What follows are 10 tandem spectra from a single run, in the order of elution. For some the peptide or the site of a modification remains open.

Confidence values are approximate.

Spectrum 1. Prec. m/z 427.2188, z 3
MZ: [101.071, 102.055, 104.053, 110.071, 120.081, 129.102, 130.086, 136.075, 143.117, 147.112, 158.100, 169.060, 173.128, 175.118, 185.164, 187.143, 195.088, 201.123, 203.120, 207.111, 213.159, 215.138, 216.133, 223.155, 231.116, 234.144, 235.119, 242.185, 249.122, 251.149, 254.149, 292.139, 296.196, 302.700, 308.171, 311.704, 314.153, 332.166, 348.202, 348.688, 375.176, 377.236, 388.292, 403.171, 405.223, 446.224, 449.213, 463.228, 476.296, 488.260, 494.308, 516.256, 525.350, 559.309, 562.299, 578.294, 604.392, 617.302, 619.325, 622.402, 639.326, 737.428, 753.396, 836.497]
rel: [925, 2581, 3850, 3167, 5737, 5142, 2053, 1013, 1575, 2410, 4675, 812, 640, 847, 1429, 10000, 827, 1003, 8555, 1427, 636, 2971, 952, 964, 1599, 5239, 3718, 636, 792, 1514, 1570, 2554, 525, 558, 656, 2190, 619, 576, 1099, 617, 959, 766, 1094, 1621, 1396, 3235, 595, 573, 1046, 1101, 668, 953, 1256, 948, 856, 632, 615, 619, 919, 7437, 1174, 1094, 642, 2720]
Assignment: EGIEPGHIPDSK with an M+1 precursor (prob. 0.99)
Monoisotopic mass: 1277.6252 Da
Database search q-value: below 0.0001
Species: Mytilus edulis
Observed mass: 1278.635 Da (M+1 peak)
Fragment assignments: 102.055 = a1 | 110.071 = immonium H | 129.102 = y1-H2O | 130.086 = y1-NH3 | 147.112 = y1 | 169.060 = b2-H2O | 216.133 = y2-H2O | 234.144 = y2 | 348.688 = y6²⁺ | 446.224 = y4 | 559.309 = y5 | 753.396 = y7

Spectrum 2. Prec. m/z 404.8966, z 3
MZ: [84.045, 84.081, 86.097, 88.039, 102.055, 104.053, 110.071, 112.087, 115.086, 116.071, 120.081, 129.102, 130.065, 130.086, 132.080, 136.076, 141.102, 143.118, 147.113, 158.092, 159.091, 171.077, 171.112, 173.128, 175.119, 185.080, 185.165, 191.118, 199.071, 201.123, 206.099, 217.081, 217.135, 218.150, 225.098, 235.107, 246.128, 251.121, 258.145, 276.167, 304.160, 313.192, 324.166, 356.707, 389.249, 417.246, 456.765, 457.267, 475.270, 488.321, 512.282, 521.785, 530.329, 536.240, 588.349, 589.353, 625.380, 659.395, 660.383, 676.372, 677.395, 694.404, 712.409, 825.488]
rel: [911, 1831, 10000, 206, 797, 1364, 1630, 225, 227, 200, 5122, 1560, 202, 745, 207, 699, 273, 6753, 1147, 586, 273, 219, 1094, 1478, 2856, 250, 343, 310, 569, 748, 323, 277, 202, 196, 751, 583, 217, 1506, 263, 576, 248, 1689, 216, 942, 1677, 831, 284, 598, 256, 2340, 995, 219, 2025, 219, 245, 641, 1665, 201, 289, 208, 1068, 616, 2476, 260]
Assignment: GLESLSHVITR with an M+1 precursor (prob. 0.99)
Monoisotopic mass: 1210.6670 Da
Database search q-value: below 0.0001
Observed mass: 1211.668 Da (M+1 peak)
Fragment assignments: 84.045 = immonium E-H2O | 86.097 = immonium L/I | 102.055 = immonium E | 110.071 = immonium H | 112.087 = immonium R-NH3 | 143.118 = a2 | 158.092 = y1-NH3 | 171.112 = b2 | 173.128 = internal-SL-CO | 175.119 = y1 | 199.071 = internal-ES-H2O | 201.123 = internal-SL | 217.081 = internal-ES | 225.098 = internal-SH | 276.167 = y2 | 313.192 = y5²⁺ | 324.166 = internal-SHV | 356.707 = y6²⁺ | 389.249 = y3 | 456.765 = y8²⁺ | 457.267 = y8²⁺+i | 488.321 = y4 | 512.282 = y9-H2O²⁺ | 625.380 = y5 | 694.404 = y6-H2O | 712.409 = y6 | 825.488 = y7

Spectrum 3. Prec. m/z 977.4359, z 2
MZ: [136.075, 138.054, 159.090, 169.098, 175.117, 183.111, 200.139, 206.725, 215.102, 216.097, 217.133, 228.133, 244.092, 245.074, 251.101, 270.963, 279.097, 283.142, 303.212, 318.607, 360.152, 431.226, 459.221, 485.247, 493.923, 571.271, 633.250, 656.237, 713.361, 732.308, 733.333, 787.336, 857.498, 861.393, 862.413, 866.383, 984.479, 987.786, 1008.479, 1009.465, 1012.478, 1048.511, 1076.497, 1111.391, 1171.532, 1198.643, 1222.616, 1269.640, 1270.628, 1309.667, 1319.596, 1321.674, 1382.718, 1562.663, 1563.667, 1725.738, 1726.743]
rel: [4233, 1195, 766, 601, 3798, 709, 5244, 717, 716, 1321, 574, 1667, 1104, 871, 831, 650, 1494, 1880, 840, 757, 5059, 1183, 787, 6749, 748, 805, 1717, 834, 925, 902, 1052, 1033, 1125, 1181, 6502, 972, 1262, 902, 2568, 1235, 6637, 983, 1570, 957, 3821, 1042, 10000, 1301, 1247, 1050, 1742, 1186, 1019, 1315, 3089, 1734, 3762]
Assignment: NLYDEFYFQGDEEKR with an M+1 precursor (prob. 0.99)
Monoisotopic mass: 1951.8588 Da
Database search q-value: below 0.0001
Observed mass: 1952.857 Da (M+1 peak)
Fragment assignments: 136.075 = immonium Y | 175.117 = y1 | 200.139 = a2 | 228.133 = b2 | 303.212 = y2 | 861.393 = y7 | 1008.479 = y8 | 1171.532 = y9 | 1562.663 = y12 | 1563.667 = y12+i | 1725.738 = y13 | 1726.743 = y13+i

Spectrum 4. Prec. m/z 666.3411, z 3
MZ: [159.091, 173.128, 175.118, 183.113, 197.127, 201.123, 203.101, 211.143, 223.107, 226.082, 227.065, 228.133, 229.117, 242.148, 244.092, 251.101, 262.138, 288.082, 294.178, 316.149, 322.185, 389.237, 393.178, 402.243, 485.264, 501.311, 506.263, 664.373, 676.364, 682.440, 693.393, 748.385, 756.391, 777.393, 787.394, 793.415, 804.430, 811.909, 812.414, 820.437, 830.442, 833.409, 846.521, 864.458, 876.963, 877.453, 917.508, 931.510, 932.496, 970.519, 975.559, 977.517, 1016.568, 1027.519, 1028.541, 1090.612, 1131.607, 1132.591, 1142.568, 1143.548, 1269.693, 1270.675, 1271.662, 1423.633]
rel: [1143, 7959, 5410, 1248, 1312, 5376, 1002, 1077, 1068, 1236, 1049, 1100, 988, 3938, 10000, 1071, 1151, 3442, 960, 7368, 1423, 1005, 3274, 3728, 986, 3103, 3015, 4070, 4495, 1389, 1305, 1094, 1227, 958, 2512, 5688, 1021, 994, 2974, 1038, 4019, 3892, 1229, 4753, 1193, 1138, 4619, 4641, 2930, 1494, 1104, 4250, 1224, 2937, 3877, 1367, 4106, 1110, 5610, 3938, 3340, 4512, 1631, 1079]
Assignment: DQLQAGLKDYAEYVINR with an M+1 precursor (prob. 0.95) or DQLQ[Deamidated]AGLKDYAEYVINR (prob. 0.05)
A deamidated peptide is hard to tell from a heavier isotope of the unmodified one.
Monoisotopic mass: 1995.0062 Da
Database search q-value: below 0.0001
Species: Mytilus edulis
Observed mass: 1996.001 Da (M+1 peak)
Fragment assignments (first sequence): 175.118 = y1 | 226.082 = b2-H2O | 227.065 = b2-NH3 | 242.148 = internal-AGL | 244.092 = b2 | 402.243 = y3 | 501.311 = y4 | 664.373 = y5 | 756.391 = y13²⁺ | 793.415 = y6 | 811.909 = y14-NH3²⁺ | 812.414 = y14-NH3²⁺+i | 864.458 = y7 | 876.963 = y15²⁺ | 1027.519 = y8

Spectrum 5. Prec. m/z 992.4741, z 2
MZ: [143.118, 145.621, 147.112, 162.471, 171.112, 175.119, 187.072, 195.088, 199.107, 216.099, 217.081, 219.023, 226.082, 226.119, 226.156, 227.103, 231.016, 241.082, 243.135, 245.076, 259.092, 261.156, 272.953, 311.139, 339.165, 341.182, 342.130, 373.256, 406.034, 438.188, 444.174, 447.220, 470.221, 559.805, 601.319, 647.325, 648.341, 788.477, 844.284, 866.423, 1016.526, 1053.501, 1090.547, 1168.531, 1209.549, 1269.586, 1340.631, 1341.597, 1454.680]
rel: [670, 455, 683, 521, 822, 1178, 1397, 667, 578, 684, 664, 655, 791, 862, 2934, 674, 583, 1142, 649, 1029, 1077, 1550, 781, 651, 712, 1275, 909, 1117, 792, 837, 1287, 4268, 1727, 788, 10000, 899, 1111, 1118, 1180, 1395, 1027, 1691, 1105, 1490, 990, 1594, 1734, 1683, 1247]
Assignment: GIEETLATDGMFASIGENK with an M+1 precursor (prob. 0.99)
Monoisotopic mass: 1981.9303 Da
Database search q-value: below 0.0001
Observed mass: 1982.934 Da (M+1 peak)
Fragment assignments: 143.118 = a2 | 147.112 = y1 | 171.112 = b2 | 261.156 = y2 | 447.220 = y4 | 647.325 = y6 | 1053.501 = y10 | 1168.531 = y11 | 1269.586 = y12 | 1340.631 = y13

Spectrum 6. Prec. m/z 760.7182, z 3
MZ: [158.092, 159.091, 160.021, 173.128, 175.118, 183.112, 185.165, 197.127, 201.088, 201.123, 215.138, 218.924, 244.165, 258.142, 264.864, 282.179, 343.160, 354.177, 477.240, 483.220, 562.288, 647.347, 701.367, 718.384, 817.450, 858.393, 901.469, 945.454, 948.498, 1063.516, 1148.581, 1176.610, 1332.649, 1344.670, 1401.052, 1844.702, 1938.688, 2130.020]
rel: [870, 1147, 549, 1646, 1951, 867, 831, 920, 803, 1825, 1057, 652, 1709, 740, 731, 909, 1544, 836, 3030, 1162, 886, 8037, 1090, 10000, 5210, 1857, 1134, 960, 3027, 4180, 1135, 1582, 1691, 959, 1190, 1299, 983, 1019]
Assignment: VTVSSPGAQEFLDMVAGIQSSR with an M+1 precursor (prob. 0.90)
Monoisotopic mass: 2278.1263 Da
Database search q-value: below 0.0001
Species: Mytilus edulis
Observed mass: 2279.133 Da (M+1 peak)
Fragment assignments: 158.092 = y1-NH3 | 173.128 = a2 | 175.118 = y1 | 183.112 = b2-H2O | 201.123 = b2 | 282.179 = b3-H2O | 354.177 = internal-PGAQ | 477.240 = y4 | 483.220 = internal-PGAQE | 647.347 = y6 | 718.384 = y7 | 817.450 = y8 | 948.498 = y9 | 1063.516 = y10 | 1176.610 = y11

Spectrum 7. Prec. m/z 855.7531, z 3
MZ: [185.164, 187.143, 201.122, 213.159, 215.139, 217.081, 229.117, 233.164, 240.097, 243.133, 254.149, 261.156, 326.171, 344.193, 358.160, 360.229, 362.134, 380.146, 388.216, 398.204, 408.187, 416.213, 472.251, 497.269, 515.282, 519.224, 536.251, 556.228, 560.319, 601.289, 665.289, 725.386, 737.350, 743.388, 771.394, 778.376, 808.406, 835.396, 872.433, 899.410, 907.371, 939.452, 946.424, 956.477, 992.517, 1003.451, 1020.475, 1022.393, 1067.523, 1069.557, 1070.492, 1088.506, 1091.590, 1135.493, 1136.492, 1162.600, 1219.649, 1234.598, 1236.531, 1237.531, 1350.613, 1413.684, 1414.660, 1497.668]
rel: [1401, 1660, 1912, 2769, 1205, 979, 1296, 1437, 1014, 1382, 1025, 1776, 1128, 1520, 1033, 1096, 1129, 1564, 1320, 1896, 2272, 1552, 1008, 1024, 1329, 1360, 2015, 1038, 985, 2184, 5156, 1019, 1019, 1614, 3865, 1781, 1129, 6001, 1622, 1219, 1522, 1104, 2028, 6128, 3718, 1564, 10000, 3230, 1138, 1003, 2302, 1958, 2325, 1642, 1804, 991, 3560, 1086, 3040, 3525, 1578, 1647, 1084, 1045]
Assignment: AGSSLVDLESELETIGQGIEQM[Oxidation]NK with an M+1 precursor (prob. 0.99)
Monoisotopic mass: 2563.2323 Da
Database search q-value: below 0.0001
Species: Mytilus edulis
Observed mass: 2564.237 Da (M+1 peak)
Fragment assignments: 185.164 = internal-LV-CO | 187.143 = internal-TI-CO | 201.122 = internal-SL | 213.159 = internal-LV | 215.139 = internal-TI | 217.081 = internal-ES | 229.117 = internal-DL | 243.133 = internal-LE | 261.156 = y2 | 344.193 = y3-CH4SO | 358.160 = internal-DLE | 388.216 = a5 | 398.204 = b5-H2O | 408.187 = y3 | 416.213 = b5 | 472.251 = y4-CH4SO | 497.269 = b6-H2O | 515.282 = b6 | 519.224 = y4-NH3 | 536.251 = y4 | 601.289 = y5-CH4SO | 665.289 = y5 | 725.386 = b8-H2O | 743.388 = b8 | 771.394 = y7-CH4SO | 778.376 = y6 | 835.396 = y7 | 872.433 = b9 | 946.424 = y8-NH3 | 956.477 = y9-CH4SO | 1003.451 = y9-NH3 | 1020.475 = y9 | 1069.557 = y10-CH4SO | 1070.492 = b11-H2O | 1088.506 = b11 | 1234.598 = y11 | 1413.684 = b14-H2O

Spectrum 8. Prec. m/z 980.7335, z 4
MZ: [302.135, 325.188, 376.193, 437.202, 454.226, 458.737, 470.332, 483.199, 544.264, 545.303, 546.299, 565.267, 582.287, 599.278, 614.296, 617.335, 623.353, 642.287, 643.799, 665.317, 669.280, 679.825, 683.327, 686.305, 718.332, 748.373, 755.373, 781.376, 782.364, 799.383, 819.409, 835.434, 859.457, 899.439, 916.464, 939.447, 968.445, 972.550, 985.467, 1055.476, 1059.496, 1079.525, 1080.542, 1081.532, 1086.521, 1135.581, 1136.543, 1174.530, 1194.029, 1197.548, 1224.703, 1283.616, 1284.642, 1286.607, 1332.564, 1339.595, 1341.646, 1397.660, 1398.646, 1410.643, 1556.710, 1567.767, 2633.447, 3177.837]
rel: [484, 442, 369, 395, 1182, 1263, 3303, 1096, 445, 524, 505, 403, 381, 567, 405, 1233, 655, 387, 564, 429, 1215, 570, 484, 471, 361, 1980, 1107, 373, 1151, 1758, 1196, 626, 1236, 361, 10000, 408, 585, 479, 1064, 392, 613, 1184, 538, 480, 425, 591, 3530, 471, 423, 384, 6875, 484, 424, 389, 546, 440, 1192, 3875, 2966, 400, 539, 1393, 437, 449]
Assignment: QQWGWLWTEAAAQPNLEQTLGIGGFGYPAMAAVNSR with an M+1 precursor (prob. 0.85) or other (prob. 0.15)
Monoisotopic mass: 3917.8948 Da
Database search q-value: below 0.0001
Species: Mytilus edulis
Observed mass: 3918.905 Da (M+1 peak)
Fragment assignments: 302.135 = internal-TEA | 325.188 = internal-PNL | 376.193 = y3 | 454.226 = internal-PNLE | 458.737 = y9²⁺ | 483.199 = b4-NH3 | 546.299 = y5 | 582.287 = internal-PNLEQ | 617.335 = y6 | 669.280 = b5-NH3 | 686.305 = b5 | 748.373 = y7 | 781.376 = b6-H2O | 782.364 = b6-NH3 | 799.383 = b6 | 819.409 = y8 | 899.439 = y9-NH3 | 916.464 = y9 | 968.445 = b7-NH3 | 985.467 = b7 | 1079.525 = y10 | 1086.521 = b8 | 1136.543 = y11 | 1197.548 = b9-H2O | 1283.616 = y12 | 1286.607 = b10 | 1397.660 = y14 | 1410.643 = b12-H2O | 1556.710 = b13 | 1567.767 = y16

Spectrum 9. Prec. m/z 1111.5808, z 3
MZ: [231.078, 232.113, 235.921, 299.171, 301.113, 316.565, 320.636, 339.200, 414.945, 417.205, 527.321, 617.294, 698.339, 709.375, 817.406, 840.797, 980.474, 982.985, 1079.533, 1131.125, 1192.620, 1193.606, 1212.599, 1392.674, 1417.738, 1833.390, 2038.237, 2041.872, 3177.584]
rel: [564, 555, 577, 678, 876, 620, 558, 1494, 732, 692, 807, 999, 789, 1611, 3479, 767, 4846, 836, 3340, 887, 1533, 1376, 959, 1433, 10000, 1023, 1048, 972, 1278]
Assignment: LANYNDDLAEAVVKGDILPQLVYSLAEQNR with an M+1 precursor (prob. 0.55) or other (prob. 0.45)
Observed mass: 3331.721 Da (M+1 peak)
Fragment assignments: 299.171 = b3 | 339.200 = internal-LPQ | 617.294 = y5 | 709.375 = y12²⁺ | 817.406 = y7 | 980.474 = y8 | 1079.533 = y9 | 1192.620 = y10 | 1417.738 = y12

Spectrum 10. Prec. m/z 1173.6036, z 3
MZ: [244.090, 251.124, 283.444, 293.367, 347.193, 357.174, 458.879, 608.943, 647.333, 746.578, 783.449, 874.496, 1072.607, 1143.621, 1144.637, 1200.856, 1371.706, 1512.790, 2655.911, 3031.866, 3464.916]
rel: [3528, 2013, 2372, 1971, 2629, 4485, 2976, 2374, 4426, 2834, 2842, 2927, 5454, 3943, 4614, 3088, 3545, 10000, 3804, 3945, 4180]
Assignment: DQLLSILDKGSVAGDPVFMC[Carbamidomethyl]DLAAQLLNSVEAK with an M+1 precursor (prob. 0.90)
Monoisotopic mass: 3516.7844 Da
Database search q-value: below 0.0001
Observed mass: 3517.789 Da (M+1 peak)
Fragment assignments: 244.090 = b2 | 347.193 = y3 | 357.174 = b3 | 647.333 = y6 | 783.449 = b7 | 1072.607 = y10 | 1143.621 = y11 | 1512.790 = b15

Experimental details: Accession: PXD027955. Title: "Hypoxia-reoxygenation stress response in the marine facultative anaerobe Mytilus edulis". In terms of species, the sample is from Mytilus edulis. Recorded for this sample: material: digestive gland mitochondria; extract: phosphoprotein enrichment; treatment: hypoxia-reoxygenation (10 min anoxia, 15 min reoxygenation). The proteins were cleaved with trypsin. Note that the instrument was Q Exactive.